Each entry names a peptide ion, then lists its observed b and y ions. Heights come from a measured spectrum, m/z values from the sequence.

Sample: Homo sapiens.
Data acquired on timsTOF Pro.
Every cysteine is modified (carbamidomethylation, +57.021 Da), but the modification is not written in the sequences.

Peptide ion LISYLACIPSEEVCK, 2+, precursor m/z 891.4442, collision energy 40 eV
477.271(18) <b4>
590.355(100) <b5>
661.392(88) <b6>
751.329(25) <y6>
848.382(89) <y7>
961.466(41) <y8>
1121.497(54) <y9>
1192.534(95) <y10>
1305.618(18) <y11>

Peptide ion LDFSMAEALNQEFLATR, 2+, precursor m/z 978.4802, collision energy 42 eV
276.167(40) <y2>
347.204(62) <y3>
376.187(62) <b3>
460.288(49) <y4>
463.219(100) <b4>
594.259(38) <b5>
607.356(40) <y5>
665.296(48) <b6>
736.399(68) <y6>
794.339(8) <b7>
864.457(46) <y7>
865.376(55) <b8>
978.460(45) <b9>
978.500(71) <y8>
1091.584(17) <y9>
1092.503(40) <b10>
1162.621(35) <y10>
1291.664(36) <y11>
1349.604(18) <b12>
1362.701(18) <y12>
1496.673(42) <b13>
1680.794(30) <b15>

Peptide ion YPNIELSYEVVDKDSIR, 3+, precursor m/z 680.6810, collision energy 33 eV
261.123(30) <b2>
288.203(24) <y2>
309.682(88) <y5++>
367.196(23) <y6++>
375.166(22) <b3>
375.235(52) <y3>
416.730(32) <y7++>
466.264(60) <y8++>
488.250(19) <b4>
490.262(50) <y4>
530.785(40) <y9++>
612.317(33) <y10++>
617.293(33) <b5>
618.357(67) <y5>
655.833(100) <y11++>
712.375(56) <y12++>
730.377(30) <b6>
733.384(44) <y6>
776.896(35) <y13++>
817.409(15) <b7>
832.452(63) <y7>
833.438(98) <y14++>
890.460(85) <y15++>
931.521(28) <y8>
938.986(23) <y16++>
980.472(26) <b8>
1060.563(19) <y9>
1109.515(28) <b9>
1223.627(7) <y10>
1310.659(24) <y11>
1552.785(6) <y13>

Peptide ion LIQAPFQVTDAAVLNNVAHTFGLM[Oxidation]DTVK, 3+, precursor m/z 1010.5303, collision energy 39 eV
347.229(96) <y3>
355.234(100) <b3>
426.271(73) <b4>
670.392(23) <b6>
779.397(40) <y7>
798.451(9) <b7>
1027.513(30) <y9>
1067.036(62) <y20++>
1116.570(43) <y21++>
1180.599(38) <y22++>
1235.609(43) <y11>
1302.660(70) <y24++>
1338.178(46) <y25++>
1402.208(26) <y26++>

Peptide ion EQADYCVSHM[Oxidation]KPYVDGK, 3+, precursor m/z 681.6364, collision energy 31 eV
204.134(41) <y2>
258.108(37) <b2>
319.161(37) <y3>
339.676(53) <y6++>
418.230(25) <y4>
444.173(20) <b4>
477.242(40) <y8++>
545.771(47) <y9++>
581.293(6) <y5>
589.287(30) <y10++>
607.236(12) <b5>
638.821(38) <y11++>
678.346(59) <y6>
718.837(56) <y12++>
800.368(33) <y13++>
806.441(34) <y7>
813.340(6) <b13++>
857.882(65) <y14++>
862.874(46) <b14++>
866.335(28) <b7>
893.400(100) <y15++>
920.387(56) <b15++>
948.898(26) <b16++>
957.430(34) <y16++>
1177.567(7) <y10>

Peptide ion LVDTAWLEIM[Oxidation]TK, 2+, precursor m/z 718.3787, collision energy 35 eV
213.160(96) <b2>
328.187(76) <b3>
395.196(71) <y3>
429.234(48) <b4>
500.271(64) <b5>
508.280(100) <y4>
637.323(38) <y5>
750.407(46) <y6>
799.435(72) <b7>
936.486(61) <y7>
1007.523(26) <y8>
1108.571(40) <y9>
1223.598(44) <y10>

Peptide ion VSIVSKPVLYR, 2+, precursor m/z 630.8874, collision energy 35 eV
300.192(25) <b3>
399.260(14) <b4>
451.266(26) <y3>
550.335(27) <y4>
614.387(38) <b6>
647.388(100) <y5>
775.482(13) <y6>
862.515(44) <y7>
961.583(40) <y8>
1074.667(34) <y9>

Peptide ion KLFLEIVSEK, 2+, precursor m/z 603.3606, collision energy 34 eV
242.186(64) <b2>
276.155(87) <y2>
363.187(88) <y3>
389.255(44) <b3>
462.256(78) <y4>
502.339(65) <b4>
575.340(100) <y5>
631.381(77) <b5>
704.383(47) <y6>
744.465(9) <b6>
817.467(56) <y7>
843.534(9) <b7>
964.535(47) <y8>
1077.619(27) <y9>

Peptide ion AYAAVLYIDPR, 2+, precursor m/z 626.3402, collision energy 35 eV
235.108(20) <b2>
272.172(100) <y2>
306.145(50) <b3>
377.182(35) <b4>
387.199(16) <y3>
476.250(29) <b5>
500.283(20) <y4>
589.334(24) <b6>
663.346(55) <y5>
776.430(81) <y6>
875.499(24) <y7>
946.536(33) <y8>
1017.573(16) <y9>

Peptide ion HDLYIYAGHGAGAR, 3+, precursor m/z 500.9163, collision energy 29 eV
253.093(51) <b2>
284.651(83) <y6++>
348.680(56) <y8++>
366.177(48) <b3>
430.212(54) <y9++>
431.236(44) <y5>
529.241(44) <b4>
568.295(37) <y6>
625.316(38) <y7>
642.325(100) <b5>
696.354(54) <y8>
805.388(9) <b6>
859.417(17) <y9>
972.501(39) <y10>

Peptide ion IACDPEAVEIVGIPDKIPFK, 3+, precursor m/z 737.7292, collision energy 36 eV
345.159(24) <b3>
374.224(18) <y6++>
391.234(86) <y3>
422.750(54) <y7++>
460.186(17) <b4>
504.318(10) <y4>
557.239(19) <b5>
557.337(25) <y10++>
632.413(16) <y5>
678.400(4) <y12++>
686.281(26) <b6>
727.935(29) <y13++>
747.440(18) <y6>
757.319(21) <b7>
763.453(19) <y14++>
827.974(17) <y15++>
844.493(100) <y7>
854.435(11) <b16++>
856.387(16) <b8>
876.501(44) <y16++>
934.014(14) <y17++>
957.577(11) <y8>
985.430(18) <b9>
1014.030(18) <y18++>
1014.598(49) <y9>
1049.548(7) <y19++>
1098.514(18) <b10>
1113.667(10) <y10>
1197.582(16) <b11>
1226.751(10) <y11>
1355.793(23) <y12>

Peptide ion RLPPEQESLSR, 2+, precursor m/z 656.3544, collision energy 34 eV
270.192(75) <b2>
462.267(69) <y4>
593.341(69) <b5>
719.368(100) <y6>
850.442(67) <b7>
945.464(17) <y8>
1042.516(92) <y9>
1050.558(31) <b9>
1137.590(14) <b10>
1155.600(40) <y10>